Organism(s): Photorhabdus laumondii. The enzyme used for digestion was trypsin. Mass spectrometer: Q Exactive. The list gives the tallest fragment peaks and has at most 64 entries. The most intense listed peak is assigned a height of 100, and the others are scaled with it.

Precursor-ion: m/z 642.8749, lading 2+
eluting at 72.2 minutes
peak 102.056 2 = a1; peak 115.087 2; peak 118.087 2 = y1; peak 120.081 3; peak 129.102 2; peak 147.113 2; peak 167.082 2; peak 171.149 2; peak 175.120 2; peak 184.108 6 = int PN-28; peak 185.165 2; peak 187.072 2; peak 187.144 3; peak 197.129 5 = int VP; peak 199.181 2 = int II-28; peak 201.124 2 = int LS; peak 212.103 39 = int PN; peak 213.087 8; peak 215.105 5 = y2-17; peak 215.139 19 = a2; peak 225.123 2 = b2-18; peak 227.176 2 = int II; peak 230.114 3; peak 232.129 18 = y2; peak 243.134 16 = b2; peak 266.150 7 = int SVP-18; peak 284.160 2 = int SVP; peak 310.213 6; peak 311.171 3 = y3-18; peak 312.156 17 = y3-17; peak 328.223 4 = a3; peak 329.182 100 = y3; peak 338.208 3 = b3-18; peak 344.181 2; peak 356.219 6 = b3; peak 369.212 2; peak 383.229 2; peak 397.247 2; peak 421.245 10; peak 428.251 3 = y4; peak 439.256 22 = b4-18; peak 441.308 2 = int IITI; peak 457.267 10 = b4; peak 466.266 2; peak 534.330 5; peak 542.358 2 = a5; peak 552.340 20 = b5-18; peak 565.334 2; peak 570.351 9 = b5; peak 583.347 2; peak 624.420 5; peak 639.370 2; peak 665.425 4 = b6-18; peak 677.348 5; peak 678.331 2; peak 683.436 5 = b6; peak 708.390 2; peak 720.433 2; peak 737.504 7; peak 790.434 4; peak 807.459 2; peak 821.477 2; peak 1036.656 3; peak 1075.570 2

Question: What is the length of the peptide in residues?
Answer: It contains 12 residues.

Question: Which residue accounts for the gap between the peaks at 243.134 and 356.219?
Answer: With a residue mass of 113.084, leucine or isoleucine (L/I) matches the gap of 113.085.

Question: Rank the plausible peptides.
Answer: EIITILSSVPNV
Confidence: 0.99

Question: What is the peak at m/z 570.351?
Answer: The ion observed at m/z 570.351 is b5. It represents the first 5 residues (EIITI), charge 1+.

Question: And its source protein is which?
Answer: Photorhabdus luminescens subsp. laumondii TTO1 complete genome segment 7/17 (plu1827, Q7N5V5), residues 613 to 624.

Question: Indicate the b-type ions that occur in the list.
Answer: b2, b3, b4, b5 and b6.